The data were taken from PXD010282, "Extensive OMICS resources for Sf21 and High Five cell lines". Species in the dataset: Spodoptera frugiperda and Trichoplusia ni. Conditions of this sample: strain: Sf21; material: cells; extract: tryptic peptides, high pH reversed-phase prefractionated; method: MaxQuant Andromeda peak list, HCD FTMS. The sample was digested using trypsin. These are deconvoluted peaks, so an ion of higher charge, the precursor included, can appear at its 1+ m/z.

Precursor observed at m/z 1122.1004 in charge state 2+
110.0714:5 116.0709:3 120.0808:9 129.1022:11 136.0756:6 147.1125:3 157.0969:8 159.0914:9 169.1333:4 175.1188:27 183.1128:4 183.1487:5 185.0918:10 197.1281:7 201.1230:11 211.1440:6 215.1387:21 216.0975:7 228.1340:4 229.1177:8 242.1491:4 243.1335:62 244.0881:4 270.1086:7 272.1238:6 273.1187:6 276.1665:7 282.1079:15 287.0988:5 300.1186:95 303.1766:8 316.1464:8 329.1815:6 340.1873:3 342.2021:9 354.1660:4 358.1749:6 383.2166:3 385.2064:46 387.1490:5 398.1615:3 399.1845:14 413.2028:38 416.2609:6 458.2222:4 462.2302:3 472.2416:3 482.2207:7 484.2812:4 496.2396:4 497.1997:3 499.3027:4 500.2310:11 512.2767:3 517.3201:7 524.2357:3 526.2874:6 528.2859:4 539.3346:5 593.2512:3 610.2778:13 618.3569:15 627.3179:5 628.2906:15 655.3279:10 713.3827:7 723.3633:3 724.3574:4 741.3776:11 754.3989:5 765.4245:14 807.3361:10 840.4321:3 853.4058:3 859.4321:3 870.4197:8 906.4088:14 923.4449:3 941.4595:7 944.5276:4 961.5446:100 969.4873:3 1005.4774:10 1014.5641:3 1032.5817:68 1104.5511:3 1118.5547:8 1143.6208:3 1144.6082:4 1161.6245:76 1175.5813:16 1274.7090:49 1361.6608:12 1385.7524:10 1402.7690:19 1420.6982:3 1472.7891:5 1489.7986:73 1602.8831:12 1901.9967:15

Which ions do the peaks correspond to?
- 175.1188: y1
- 303.1766: y2
- 416.2609: y3
- 618.3569: y5
- 765.4245: y6
- 961.5446: y8
- 1032.5817: y9
- 1161.6245: y10
- 1274.7090: y11
- 1402.7690: y12
- 1489.7986: y13
- 1602.8831: y14
- 1901.9967: y17
- 243.1335: b2
- 342.2021: b3
- 526.2874: b5
- 754.3989: b7
- 969.4873: b9
- 499.3027: y4-H2O
- 944.5276: y8-NH3
- 1014.5641: y9-H2O
- 1143.6208: y10-H2O
- 1144.6082: y10-NH3
- 1385.7524: y12-NH3
- 215.1387: a2
- 157.0969: internal PS-CO
- 169.1333: internal VP-CO
- 183.1128: internal IS-H2O
- 185.0918: internal PS
- 197.1281: internal VP
- 201.1230: internal IS
- 216.0975: internal SQ
- 229.1177: internal EV
- 242.1491: internal QL
- 282.1079: internal PSD-H2O
- 300.1186: internal PSD
- 329.1815: internal ISQ
- 399.1845: internal VPSD
- 413.2028: internal EVPS
- 458.2222: internal SQLE
- 500.2310: internal PSDIS
- 628.2906: internal PSDISQ
- 120.0808: imm F

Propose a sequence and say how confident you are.
  LEVPSDISQLEAPVFTTLQR - 99%

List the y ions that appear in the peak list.
y1, y2, y3, y5, y6, y8, y9, y10, y11, y12, y13, y14 and y17.